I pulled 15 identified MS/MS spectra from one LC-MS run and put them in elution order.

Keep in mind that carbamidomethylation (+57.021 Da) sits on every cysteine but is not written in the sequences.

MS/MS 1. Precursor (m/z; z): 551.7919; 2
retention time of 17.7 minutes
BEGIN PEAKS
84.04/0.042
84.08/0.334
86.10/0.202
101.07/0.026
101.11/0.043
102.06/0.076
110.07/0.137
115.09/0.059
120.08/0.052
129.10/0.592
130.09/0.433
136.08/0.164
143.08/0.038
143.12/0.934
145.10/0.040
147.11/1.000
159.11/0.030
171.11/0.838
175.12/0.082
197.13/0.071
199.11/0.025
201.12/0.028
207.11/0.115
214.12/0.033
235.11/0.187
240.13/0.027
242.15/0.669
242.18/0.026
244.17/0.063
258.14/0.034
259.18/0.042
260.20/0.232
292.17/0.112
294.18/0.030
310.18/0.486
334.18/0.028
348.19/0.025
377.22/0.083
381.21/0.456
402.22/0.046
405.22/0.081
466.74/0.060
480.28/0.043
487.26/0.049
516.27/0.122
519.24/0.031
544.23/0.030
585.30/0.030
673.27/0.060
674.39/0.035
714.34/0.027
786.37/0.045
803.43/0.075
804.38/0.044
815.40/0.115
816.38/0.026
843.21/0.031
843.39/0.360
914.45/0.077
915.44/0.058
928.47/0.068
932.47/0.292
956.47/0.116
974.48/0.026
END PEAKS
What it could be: {"AVEEREELK": "99%"}
Bond coverage: 8 of 8; Protein match: Homeobox protein cut-like ceh-44 (ceh-44, Q9BL02)
Ion assignments: 147.11 = y(1), 260.20 = y(2), 674.39 = y(5), 803.43 = y(6), 402.22 = y(6)²⁺, 932.47 = y(7), 466.74 = y(7)²⁺, 516.27 = y(8)²⁺, 171.11 = b(2), 585.30 = b(5), 714.34 = b(6), 843.39 = b(7), 956.47 = b(8), 129.10 = y(1)-H2O, 130.09 = y(1)-NH3, 914.45 = y(7)-H2O, 915.44 = y(7)-NH3, 143.12 = a(2), 928.47 = a(8), 544.23 = internal EERE, 84.04 = Imm-E-H2O, 84.08 = Imm-K-NH3, 86.10 = Imm-L/I, 101.11 = Imm-K, 102.06 = Imm-E

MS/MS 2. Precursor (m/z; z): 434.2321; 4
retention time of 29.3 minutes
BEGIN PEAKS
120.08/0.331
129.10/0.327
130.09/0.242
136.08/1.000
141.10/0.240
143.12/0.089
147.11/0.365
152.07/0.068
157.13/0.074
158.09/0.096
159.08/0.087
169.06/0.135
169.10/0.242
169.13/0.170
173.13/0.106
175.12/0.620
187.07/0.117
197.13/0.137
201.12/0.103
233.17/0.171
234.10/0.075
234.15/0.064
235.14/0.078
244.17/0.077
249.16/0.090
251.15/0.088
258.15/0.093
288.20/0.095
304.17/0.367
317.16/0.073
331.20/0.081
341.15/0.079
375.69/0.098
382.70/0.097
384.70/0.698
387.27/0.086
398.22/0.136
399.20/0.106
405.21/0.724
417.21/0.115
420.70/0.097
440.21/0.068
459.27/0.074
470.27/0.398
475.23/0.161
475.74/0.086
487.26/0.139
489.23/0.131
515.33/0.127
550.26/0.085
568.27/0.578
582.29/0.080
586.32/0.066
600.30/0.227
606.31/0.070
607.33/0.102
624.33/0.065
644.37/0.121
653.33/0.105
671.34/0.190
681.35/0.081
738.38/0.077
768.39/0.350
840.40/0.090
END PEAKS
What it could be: {"RTASAHSEHLEQVIR": "99%"}
Bond coverage: 9 of 14; Protein match: MICOS complex subunit MIC60-1 (immt-1, Q22505)
Ion assignments: 175.12 = y(1), 288.20 = y(2), 387.27 = y(3), 515.33 = y(4), 644.37 = y(5), 487.26 = b(5), 624.33 = b(6), 840.40 = b(8), 420.70 = b(8)²⁺, 489.23 = b(9)²⁺, 158.09 = y(1)-NH3, 398.22 = b(4)-H2O, 399.20 = b(4)-NH3, 606.31 = b(6)-H2O, 459.27 = a(5)

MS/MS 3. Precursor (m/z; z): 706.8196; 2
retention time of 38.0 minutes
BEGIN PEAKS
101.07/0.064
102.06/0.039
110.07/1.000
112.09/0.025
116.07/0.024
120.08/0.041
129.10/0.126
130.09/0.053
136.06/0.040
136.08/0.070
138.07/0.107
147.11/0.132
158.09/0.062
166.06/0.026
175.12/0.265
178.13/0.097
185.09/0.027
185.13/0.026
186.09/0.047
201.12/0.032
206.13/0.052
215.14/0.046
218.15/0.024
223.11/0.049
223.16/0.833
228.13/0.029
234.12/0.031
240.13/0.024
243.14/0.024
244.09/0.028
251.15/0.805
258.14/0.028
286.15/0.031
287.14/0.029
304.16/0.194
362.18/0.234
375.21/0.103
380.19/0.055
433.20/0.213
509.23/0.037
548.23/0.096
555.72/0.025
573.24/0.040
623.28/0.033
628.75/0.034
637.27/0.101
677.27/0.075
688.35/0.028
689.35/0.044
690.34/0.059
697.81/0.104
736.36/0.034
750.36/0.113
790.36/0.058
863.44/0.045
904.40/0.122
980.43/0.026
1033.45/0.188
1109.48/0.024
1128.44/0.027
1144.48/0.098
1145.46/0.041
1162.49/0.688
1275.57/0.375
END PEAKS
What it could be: {"HLEENLEDEER": "99%"}
Bond coverage: 10 of 10; Protein match: Non-muscle myosin heavy chain II (nmy-2, Q22869)
Ion assignments: 175.12 = y(1), 304.16 = y(2), 433.20 = y(3), 548.23 = y(4), 677.27 = y(5), 790.36 = y(6), 904.40 = y(7), 1033.45 = y(8), 1162.49 = y(9), 1275.57 = y(10), 251.15 = b(2), 380.19 = b(3), 509.23 = b(4), 623.28 = b(5), 736.36 = b(6), 980.43 = b(8), 1109.48 = b(9), 158.09 = y(1)-NH3, 286.15 = y(2)-H2O, 287.14 = y(2)-NH3, 1144.48 = y(9)-H2O, 1145.46 = y(9)-NH3, 573.24 = y(9)-NH3²⁺, 362.18 = b(3)-H2O, 223.16 = a(2), 697.81 = parent-H2O²⁺, 215.14 = internal LE-CO, 228.13 = internal NL, 243.14 = internal LE, 244.09 = internal EN, 102.06 = Imm-E, 110.07 = Imm-H, 112.09 = Imm-R-NH3

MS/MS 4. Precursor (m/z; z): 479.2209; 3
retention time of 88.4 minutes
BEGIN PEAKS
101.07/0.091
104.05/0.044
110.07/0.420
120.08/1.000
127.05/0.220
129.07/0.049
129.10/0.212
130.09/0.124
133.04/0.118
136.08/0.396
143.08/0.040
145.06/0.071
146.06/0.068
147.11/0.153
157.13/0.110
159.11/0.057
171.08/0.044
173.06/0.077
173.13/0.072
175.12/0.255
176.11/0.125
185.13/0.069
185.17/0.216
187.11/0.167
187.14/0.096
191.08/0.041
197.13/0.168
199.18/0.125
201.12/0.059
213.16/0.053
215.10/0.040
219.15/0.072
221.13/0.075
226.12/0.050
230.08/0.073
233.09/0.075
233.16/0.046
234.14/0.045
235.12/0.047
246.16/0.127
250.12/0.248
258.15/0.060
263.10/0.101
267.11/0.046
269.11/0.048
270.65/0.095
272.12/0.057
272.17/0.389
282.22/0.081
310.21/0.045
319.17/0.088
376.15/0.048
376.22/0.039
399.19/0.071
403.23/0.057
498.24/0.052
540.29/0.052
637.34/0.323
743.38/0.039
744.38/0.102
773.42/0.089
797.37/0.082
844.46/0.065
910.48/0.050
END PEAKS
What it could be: {"NYFDVCPHIDR": "99%"}
Bond coverage: 5 of 10; Protein match: Protein patched homolog 1 (ptc-1, Q09614)
Ion assignments: 175.12 = y(1), 403.23 = y(3), 540.29 = y(4), 270.65 = y(4)²⁺, 637.34 = y(5), 319.17 = y(5)²⁺, 797.37 = y(6), 399.19 = y(6)²⁺, 250.12 = a(2), 110.07 = Imm-H, 120.08 = Imm-F, 133.04 = Imm-C(cam), 136.08 = Imm-Y

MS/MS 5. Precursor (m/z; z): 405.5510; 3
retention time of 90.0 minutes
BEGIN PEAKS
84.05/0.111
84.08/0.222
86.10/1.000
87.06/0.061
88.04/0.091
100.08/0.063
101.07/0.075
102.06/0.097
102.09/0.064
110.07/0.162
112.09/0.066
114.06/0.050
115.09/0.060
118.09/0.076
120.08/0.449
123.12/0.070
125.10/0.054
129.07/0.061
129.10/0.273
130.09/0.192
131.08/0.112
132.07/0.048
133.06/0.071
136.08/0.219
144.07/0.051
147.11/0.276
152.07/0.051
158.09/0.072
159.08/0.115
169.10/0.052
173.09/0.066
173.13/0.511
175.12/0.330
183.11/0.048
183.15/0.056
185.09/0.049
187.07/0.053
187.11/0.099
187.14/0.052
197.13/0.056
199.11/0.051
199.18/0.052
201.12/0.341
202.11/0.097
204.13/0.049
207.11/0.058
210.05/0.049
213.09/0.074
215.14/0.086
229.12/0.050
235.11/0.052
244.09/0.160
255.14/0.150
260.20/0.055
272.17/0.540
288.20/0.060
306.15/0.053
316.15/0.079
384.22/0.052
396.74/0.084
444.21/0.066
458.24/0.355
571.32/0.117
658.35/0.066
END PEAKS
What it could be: {"SLDQLSLGEPR": "99%"}
Bond coverage: 8 of 10; Protein match: Cytochrome c oxidase subunit 2 (ctc-2, P24894)
Ion assignments: 175.12 = y(1), 272.17 = y(2), 458.24 = y(4), 571.32 = y(5), 658.35 = y(6), 201.12 = b(2), 316.15 = b(3), 444.21 = b(4), 158.09 = y(1)-NH3, 255.14 = y(2)-NH3, 183.11 = b(2)-H2O, 173.13 = a(2), 159.08 = internal GE-CO, 187.07 = internal GE, 229.12 = internal LD, 244.09 = internal DQ, 84.05 = Imm-E-H2O, 86.10 = Imm-L/I, 88.04 = Imm-D, 101.07 = Imm-Q, 102.06 = Imm-E, 112.09 = Imm-R-NH3

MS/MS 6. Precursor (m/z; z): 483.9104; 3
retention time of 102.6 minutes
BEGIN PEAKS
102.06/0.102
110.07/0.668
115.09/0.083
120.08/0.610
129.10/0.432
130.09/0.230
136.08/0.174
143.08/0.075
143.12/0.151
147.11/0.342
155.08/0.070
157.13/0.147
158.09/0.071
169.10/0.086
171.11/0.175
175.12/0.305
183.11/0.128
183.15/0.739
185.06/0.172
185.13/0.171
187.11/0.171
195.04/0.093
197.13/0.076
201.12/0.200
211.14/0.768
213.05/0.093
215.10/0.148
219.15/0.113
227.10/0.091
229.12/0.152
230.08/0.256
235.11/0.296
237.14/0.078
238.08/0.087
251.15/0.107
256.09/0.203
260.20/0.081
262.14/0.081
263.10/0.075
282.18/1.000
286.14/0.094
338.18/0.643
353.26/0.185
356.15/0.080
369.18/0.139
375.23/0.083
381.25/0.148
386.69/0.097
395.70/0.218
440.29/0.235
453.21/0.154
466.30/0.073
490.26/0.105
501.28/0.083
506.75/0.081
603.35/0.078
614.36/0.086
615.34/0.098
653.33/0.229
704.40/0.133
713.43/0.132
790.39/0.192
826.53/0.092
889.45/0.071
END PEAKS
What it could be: {"DNALFVHSLDYR": "99%"}
Bond coverage: 7 of 11; Protein match: Putative endoplasmic reticulum metallopeptidase 1-A (B0495.7, Q09216)
Ion assignments: 175.12 = y(1), 338.18 = y(2), 453.21 = y(3), 653.33 = y(5), 790.39 = y(6), 395.70 = y(6)²⁺, 889.45 = y(7), 230.08 = b(2), 158.09 = y(1)-NH3, 386.69 = y(6)-H2O²⁺, 213.05 = b(2)-NH3, 110.07 = Imm-H, 120.08 = Imm-F, 136.08 = Imm-Y

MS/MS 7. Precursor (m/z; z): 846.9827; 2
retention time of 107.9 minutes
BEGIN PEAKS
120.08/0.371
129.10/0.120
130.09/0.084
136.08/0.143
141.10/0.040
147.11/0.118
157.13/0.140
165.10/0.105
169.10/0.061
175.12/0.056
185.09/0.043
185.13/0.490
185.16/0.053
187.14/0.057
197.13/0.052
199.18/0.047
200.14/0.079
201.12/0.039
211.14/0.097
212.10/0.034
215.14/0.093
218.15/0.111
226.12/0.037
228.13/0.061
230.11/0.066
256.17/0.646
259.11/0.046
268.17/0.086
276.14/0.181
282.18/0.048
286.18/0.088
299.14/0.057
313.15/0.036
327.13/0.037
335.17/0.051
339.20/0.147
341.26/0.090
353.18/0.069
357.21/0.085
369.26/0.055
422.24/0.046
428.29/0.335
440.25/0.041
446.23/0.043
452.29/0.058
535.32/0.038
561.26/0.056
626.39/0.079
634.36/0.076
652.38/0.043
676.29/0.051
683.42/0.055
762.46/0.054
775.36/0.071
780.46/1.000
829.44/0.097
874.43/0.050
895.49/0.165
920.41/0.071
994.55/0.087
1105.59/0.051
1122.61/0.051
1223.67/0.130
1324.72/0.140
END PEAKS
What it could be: {"IAALTTQVDPGPTPLAK": "99%"}
Bond coverage: 13 of 16; Protein match: Sodium/potassium-transporting ATPase subunit alpha (catp-4, G5EFV6)
Ion assignments: 147.11 = y(1), 218.15 = y(2), 428.29 = y(4), 626.39 = y(6), 683.42 = y(7), 780.46 = y(8), 895.49 = y(9), 994.55 = y(10), 1122.61 = y(11), 1223.67 = y(12), 1324.72 = y(13), 185.13 = b(2), 256.17 = b(3), 129.10 = y(1)-H2O, 130.09 = y(1)-NH3, 200.14 = y(2)-H2O, 201.12 = y(2)-NH3, 1105.59 = y(11)-NH3, 452.29 = b(5)-H2O, 157.13 = a(2), 187.14 = internal LT-CO, 197.13 = internal LT-H2O, 211.14 = internal PL, 212.10 = internal TQ-H2O, 215.14 = internal LT, 228.13 = internal QV, 230.11 = internal TQ, 268.17 = internal ALT-H2O, 282.18 = internal PLA, 286.18 = internal ALT, 353.18 = internal PGPT, 357.21 = internal AALT

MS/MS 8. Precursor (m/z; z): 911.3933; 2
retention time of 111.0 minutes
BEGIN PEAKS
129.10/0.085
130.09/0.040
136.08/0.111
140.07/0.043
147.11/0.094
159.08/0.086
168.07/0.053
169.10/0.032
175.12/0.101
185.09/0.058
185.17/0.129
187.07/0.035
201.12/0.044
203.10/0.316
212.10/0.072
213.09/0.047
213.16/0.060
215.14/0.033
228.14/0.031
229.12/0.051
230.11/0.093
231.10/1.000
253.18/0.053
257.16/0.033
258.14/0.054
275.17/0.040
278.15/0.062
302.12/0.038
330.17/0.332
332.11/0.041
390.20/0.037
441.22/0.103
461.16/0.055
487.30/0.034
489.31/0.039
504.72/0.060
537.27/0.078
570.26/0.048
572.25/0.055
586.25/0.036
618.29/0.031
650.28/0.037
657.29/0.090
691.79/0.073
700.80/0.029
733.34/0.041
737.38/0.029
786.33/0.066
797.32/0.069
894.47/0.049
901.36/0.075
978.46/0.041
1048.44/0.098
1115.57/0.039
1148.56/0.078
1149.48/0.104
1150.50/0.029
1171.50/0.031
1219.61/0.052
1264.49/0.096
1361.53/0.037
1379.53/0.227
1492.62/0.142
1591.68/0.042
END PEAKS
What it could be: {"TEVIDDTFDESEYMK": "99%"}
Bond coverage: 12 of 14; Protein match: 39S ribosomal protein L55, mitochondrial (mrpl-55, Q9TYJ8)
Ion assignments: 147.11 = y(1), 278.15 = y(2), 441.22 = y(3), 570.26 = y(4), 657.29 = y(5), 786.33 = y(6), 901.36 = y(7), 1048.44 = y(8), 1149.48 = y(9), 1379.53 = y(11), 1492.62 = y(12), 1591.68 = y(13), 231.10 = b(2), 330.17 = b(3), 129.10 = y(1)-H2O, 130.09 = y(1)-NH3, 1361.53 = y(11)-H2O, 213.09 = b(2)-H2O, 203.10 = a(2), 185.17 = internal VI-CO, 201.12 = internal EV-CO, 213.16 = internal VI, 229.12 = internal EV, 332.11 = internal DDT, 136.08 = Imm-Y

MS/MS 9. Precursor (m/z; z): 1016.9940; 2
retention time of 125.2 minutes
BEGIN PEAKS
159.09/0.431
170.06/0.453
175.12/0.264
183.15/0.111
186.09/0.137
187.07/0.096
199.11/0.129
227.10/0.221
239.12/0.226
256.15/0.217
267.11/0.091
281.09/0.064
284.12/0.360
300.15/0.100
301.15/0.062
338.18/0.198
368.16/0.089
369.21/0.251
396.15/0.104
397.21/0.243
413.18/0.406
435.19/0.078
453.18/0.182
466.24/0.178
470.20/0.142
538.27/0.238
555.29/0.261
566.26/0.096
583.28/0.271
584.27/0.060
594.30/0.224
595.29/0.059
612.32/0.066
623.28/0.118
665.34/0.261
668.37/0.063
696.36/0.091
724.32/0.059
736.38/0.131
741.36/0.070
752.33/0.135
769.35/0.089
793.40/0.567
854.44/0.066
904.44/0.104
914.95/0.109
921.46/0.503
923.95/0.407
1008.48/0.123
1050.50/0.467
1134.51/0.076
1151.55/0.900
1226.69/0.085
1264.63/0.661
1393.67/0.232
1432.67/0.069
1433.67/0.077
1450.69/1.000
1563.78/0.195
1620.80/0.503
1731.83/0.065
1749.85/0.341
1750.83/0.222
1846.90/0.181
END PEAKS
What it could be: {"WPEGLGELTEQGAAQQYR": "99%"}
Bond coverage: 17 of 17; Protein match: Putative acid phosphatase 5 (pho-5, Q10944)
Ion assignments: 175.12 = y(1), 338.18 = y(2), 466.24 = y(3), 594.30 = y(4), 665.34 = y(5), 736.38 = y(6), 793.40 = y(7), 921.46 = y(8), 1050.50 = y(9), 1151.55 = y(10), 1264.63 = y(11), 1393.67 = y(12), 1450.69 = y(13), 1563.78 = y(14), 1620.80 = y(15), 1749.85 = y(16), 1846.90 = y(17), 923.95 = y(17)²⁺, 413.18 = b(3), 470.20 = b(4), 769.35 = b(7), 1134.51 = y(10)-NH3, 1432.67 = y(13)-H2O, 1433.67 = y(13)-NH3, 1731.83 = y(16)-H2O, 914.95 = y(17)-H2O²⁺, 256.15 = a(2), 1008.48 = parent-NH3²⁺, 186.09 = internal QG, 187.07 = internal EG, 199.11 = internal PE-CO, 227.10 = internal PE, 284.12 = internal PEG, 300.15 = internal EGL, 397.21 = internal PEGL, 159.09 = Imm-W

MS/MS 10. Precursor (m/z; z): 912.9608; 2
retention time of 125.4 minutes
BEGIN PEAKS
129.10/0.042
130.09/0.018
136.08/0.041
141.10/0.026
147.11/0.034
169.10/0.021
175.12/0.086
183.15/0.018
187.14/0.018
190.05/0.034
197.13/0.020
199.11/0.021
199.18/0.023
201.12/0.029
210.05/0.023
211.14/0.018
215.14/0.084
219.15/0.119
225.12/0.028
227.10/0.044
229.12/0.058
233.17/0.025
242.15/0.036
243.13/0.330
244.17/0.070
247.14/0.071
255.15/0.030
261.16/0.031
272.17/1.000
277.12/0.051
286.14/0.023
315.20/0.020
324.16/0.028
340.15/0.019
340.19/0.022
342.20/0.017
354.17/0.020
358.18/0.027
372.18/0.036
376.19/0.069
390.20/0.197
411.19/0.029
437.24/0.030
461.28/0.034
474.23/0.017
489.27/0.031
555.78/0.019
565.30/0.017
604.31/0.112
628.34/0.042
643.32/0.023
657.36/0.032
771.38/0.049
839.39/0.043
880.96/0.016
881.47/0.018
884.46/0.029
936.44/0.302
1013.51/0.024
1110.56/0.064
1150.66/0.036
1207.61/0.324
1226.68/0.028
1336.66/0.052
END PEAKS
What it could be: {"LEFVEPPELGAGAQDPR": "99%"}
Bond coverage: 11 of 16; Protein match: PKD_channel domain-containing protein (CELE_Y54G11A.1, Q9XVZ7)
Ion assignments: 175.12 = y(1), 272.17 = y(2), 643.32 = y(6), 771.38 = y(8), 884.46 = y(9), 1013.51 = y(10), 1110.56 = y(11), 555.78 = y(11)²⁺, 1207.61 = y(12), 604.31 = y(12)²⁺, 1336.66 = y(13), 243.13 = b(2), 390.20 = b(3), 489.27 = b(4), 255.15 = y(2)-NH3, 225.12 = b(2)-H2O, 215.14 = a(2), 461.28 = a(4), 199.11 = internal EP-CO, 201.12 = internal VE-CO, 219.15 = internal FV-CO, 227.10 = internal EP, 229.12 = internal VE, 242.15 = internal LGA, 247.14 = internal FV, 277.12 = internal EF, 324.16 = internal EPP, 340.19 = internal PEL, 358.18 = internal EFV-H2O, 376.19 = internal EFV, 437.24 = internal PPEL, 565.30 = internal PPELGA

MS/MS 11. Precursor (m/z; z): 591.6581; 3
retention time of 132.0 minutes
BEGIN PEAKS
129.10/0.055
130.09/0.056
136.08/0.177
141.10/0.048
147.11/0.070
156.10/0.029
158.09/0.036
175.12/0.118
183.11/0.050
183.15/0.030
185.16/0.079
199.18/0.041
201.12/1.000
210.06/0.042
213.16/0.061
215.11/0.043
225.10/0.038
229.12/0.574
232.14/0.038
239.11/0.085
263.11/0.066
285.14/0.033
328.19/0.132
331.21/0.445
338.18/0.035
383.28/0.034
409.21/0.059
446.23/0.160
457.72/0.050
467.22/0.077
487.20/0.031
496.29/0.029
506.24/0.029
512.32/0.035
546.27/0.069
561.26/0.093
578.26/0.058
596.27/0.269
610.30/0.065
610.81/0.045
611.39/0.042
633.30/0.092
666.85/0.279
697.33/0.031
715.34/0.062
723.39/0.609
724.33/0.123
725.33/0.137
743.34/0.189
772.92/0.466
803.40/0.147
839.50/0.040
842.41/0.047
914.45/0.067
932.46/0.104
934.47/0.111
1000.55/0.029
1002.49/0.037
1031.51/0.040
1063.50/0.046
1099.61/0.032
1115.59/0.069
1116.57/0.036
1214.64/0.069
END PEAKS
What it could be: {"DLVLIREPIYDDVGR": "99%"}
Bond coverage: 12 of 14; Protein match: TOG domain-containing protein (gcn-1, B3CJ34)
Ion assignments: 175.12 = y(1), 232.14 = y(2), 331.21 = y(3), 446.23 = y(4), 561.26 = y(5), 724.33 = y(6), 934.47 = y(8), 1063.50 = y(9), 610.30 = y(10)²⁺, 666.85 = y(11)²⁺, 723.39 = y(12)²⁺, 772.92 = y(13)²⁺, 229.12 = b(2), 328.19 = b(3), 839.50 = b(7), 158.09 = y(1)-NH3, 215.11 = y(2)-NH3, 201.12 = a(2), 185.16 = internal LV-CO, 213.16 = internal LV, 383.28 = internal LIR, 496.29 = internal IREP, 512.32 = internal LIRE, 136.08 = Imm-Y
Probably co-isolated: HTVEEFVEGLSHFDK (3+, m/z 591.95): 147.11 = y(1), 239.11 = b(2), 338.18 = b(3), 409.21 = y(3), 467.22 = b(4), 546.27 = y(4), 596.27 = b(5), 633.30 = y(5), 743.34 = b(6), 803.40 = y(7), 842.41 = b(7), 1031.51 = y(9)

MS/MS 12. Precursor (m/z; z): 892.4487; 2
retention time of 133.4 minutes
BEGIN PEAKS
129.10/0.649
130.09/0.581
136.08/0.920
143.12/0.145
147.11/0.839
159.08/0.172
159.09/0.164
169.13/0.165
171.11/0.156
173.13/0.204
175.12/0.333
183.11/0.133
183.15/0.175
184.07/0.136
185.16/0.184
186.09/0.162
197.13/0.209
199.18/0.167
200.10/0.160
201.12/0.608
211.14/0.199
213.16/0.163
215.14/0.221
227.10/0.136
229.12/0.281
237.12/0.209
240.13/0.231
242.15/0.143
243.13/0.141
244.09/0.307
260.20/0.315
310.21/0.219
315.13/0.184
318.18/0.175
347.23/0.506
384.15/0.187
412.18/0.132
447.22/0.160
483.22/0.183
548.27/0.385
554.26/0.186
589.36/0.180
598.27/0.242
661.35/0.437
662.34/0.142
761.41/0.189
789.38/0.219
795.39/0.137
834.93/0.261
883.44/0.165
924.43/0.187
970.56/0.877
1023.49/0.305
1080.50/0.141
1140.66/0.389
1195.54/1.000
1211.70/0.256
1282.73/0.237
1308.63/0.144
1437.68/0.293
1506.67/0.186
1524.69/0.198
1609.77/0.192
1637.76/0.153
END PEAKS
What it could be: {"DLYNRDFVGDIESLK": "99%"}
Bond coverage: 10 of 14
Ion assignments: 147.11 = y(1), 260.20 = y(2), 347.23 = y(3), 589.36 = y(5), 761.41 = y(7), 834.93 = y(14)²⁺, 229.12 = b(2), 924.43 = b(7), 1023.49 = b(8), 1080.50 = b(9), 1195.54 = b(10), 598.27 = b(10)²⁺, 1308.63 = b(11), 1437.68 = b(12), 1524.69 = b(13), 1637.76 = b(14), 129.10 = y(1)-H2O, 130.09 = y(1)-NH3, 1506.67 = b(13)-H2O, 201.12 = a(2), 883.44 = parent-H2O²⁺, 215.14 = internal IE-CO, 243.13 = internal IE, 136.08 = Imm-Y
Probably co-isolated: GTVDGAAAGLPLVLTENGK (2+, m/z 891.99): 159.08 = b(2), 318.18 = y(3), 447.22 = y(4), 661.35 = y(6), 970.56 = y(9), 1140.66 = y(11), 1211.70 = y(12)

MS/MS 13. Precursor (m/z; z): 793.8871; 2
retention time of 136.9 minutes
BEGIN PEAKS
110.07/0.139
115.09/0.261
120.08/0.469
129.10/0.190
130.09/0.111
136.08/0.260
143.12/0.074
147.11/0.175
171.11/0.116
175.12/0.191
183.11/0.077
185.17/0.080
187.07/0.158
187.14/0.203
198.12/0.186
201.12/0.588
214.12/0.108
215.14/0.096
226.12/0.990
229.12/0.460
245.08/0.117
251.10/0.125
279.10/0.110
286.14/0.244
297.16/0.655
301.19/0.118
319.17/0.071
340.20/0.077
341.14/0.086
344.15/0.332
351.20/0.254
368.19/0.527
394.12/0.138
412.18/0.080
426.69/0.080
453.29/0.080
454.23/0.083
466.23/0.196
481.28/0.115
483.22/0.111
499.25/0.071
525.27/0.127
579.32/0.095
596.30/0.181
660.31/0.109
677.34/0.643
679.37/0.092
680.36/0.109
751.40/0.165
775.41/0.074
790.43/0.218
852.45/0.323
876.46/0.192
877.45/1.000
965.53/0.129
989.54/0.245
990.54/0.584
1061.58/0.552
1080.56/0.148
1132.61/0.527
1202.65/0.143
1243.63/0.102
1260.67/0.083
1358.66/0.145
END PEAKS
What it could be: {"VEDYDITATLDGFK": "99%"}
Bond coverage: 11 of 13; Protein match: Nicotinic receptor-associated protein 4 (nra-4, H2KYE0)
Ion assignments: 147.11 = y(1), 351.20 = y(3), 466.23 = y(4), 579.32 = y(5), 680.36 = y(6), 751.40 = y(7), 852.45 = y(8), 965.53 = y(9), 1080.56 = y(10), 1243.63 = y(11), 1358.66 = y(12), 229.12 = b(2), 344.15 = b(3), 129.10 = y(1)-H2O, 130.09 = y(1)-NH3, 201.12 = a(2), 394.12 = internal DYD, 120.08 = Imm-F, 136.08 = Imm-Y
Probably co-isolated: DAVVNVITSISNAQR (2+, m/z 793.93): 175.12 = y(1), 187.07 = b(2), 286.14 = b(3), 775.41 = y(7), 876.46 = y(8), 989.54 = y(9), 1202.65 = y(11)

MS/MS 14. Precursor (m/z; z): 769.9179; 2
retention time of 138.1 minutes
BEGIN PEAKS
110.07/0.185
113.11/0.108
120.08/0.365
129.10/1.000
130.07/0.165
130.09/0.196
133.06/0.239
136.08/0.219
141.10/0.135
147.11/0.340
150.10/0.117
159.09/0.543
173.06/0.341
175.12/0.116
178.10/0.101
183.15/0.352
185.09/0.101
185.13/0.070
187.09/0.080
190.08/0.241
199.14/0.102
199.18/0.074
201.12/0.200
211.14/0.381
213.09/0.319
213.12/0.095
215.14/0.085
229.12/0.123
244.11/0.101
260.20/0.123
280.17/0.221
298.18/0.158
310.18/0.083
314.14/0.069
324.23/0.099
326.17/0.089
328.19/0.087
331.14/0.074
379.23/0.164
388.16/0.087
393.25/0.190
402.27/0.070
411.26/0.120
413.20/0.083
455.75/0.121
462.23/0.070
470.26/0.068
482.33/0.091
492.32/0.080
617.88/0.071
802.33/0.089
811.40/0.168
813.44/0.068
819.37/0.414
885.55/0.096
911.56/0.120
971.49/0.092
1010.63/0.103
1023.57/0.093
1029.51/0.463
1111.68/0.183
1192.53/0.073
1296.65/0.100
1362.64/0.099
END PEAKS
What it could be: {"LPLSVPLPMENNSK": "99%"}
Bond coverage: 7 of 13; Protein match: Mitochondrial-processing peptidase subunit alpha (mppa-1, Q95XN2)
Ion assignments: 147.11 = y(1), 462.23 = y(4), 819.37 = y(7), 1029.51 = y(9), 211.14 = b(2), 324.23 = b(3), 411.26 = b(4), 129.10 = y(1)-H2O, 130.09 = y(1)-NH3, 802.33 = y(7)-NH3, 393.25 = b(4)-H2O, 492.32 = b(5)-H2O, 183.15 = a(2), 280.17 = internal PLS-H2O, 298.18 = internal PLS

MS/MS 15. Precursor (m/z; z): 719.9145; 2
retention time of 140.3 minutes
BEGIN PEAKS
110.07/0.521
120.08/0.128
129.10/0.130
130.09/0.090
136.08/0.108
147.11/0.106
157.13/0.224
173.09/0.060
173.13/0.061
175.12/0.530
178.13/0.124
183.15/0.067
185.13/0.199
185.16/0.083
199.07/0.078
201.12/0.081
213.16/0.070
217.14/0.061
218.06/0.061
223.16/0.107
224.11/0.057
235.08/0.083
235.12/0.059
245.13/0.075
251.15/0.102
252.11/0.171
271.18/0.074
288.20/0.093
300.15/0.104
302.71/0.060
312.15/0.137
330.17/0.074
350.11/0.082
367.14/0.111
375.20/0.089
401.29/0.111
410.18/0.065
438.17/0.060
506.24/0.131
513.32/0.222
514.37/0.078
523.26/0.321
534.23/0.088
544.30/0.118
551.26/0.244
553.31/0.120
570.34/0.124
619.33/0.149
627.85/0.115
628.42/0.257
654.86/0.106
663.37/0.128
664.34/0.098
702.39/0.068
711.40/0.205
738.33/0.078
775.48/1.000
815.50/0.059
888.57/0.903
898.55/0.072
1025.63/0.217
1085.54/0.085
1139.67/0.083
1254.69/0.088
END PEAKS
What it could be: {"LADNHLFNLLIR": "99%"}
Bond coverage: 11 of 11; Protein match: CaDmium Responsive (cdr-2, G5ECX9)
Ion assignments: 175.12 = y(1), 288.20 = y(2), 401.29 = y(3), 514.37 = y(4), 628.42 = y(5), 775.48 = y(6), 888.57 = y(7), 1025.63 = y(8), 513.32 = y(8)²⁺, 1139.67 = y(9), 570.34 = y(9)²⁺, 1254.69 = y(10), 627.85 = y(10)²⁺, 663.37 = y(11)²⁺, 185.13 = b(2), 300.15 = b(3), 551.26 = b(5), 664.34 = b(6), 271.18 = y(2)-NH3, 654.86 = y(11)-NH3²⁺, 534.23 = b(5)-NH3, 157.13 = a(2), 523.26 = a(5), 711.40 = parent-NH3²⁺, 223.16 = internal HL-CO, 224.11 = internal NH-CO, 251.15 = internal HL, 252.11 = internal NH, 367.14 = internal DNH, 375.20 = internal LFN, 438.17 = internal ADNH, 110.07 = Imm-H, 120.08 = Imm-F

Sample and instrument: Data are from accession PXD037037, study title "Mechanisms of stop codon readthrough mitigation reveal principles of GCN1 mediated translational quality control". Species listed for the study: Caenorhabditis elegans and Homo sapiens. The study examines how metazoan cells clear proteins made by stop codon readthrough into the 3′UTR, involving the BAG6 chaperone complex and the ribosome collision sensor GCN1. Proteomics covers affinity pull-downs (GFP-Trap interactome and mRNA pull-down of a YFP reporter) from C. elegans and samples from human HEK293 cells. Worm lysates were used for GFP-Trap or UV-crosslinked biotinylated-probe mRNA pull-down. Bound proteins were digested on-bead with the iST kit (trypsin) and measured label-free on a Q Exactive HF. Protein cleavage by trypsin. Data were collected with HCD fragmentation on Q Exactive HF.